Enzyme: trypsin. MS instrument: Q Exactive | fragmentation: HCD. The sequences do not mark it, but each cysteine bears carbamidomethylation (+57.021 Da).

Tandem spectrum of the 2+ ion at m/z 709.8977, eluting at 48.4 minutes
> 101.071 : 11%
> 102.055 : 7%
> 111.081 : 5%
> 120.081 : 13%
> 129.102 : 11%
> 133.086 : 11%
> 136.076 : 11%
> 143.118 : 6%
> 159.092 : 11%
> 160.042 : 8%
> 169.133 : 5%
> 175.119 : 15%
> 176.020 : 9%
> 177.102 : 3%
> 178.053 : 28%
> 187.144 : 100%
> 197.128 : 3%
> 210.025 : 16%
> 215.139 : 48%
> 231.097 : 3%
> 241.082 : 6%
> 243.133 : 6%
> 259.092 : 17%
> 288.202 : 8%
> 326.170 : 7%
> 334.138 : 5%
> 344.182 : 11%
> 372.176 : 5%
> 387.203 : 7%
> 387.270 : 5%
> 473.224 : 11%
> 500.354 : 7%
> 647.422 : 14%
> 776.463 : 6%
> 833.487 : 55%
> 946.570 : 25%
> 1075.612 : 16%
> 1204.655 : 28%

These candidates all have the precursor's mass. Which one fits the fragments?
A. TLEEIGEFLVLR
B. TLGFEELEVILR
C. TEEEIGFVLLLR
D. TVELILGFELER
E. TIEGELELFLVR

TLEEIGEFLVLR, candidate A. Compare the matched b and y ions: 13 for A, 5 for B, 3 for C, 1 for D and 8 for E.

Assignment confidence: 99%
Peak assignments: 102.055 [E immonium] | 120.081 [F immonium] | 175.119 [y1] | 187.144 [a2] | 197.128 [b2-H2O] | 215.139 [b2] | 231.097 [internal-EE-CO] | 241.082 [internal-EE-H2O] | 243.133 [internal-LE] | 259.092 [internal-EE] | 288.202 [y2] | 326.170 [b3-H2O] | 334.138 [internal-GEF] | 344.182 [b3] | 372.176 [internal-LEE] | 387.270 [y3] | 473.224 [b4] | 500.354 [y4] | 647.422 [y5] | 776.463 [y6] | 833.487 [y7] | 946.570 [y8] | 1075.612 [y9] | 1204.655 [y10]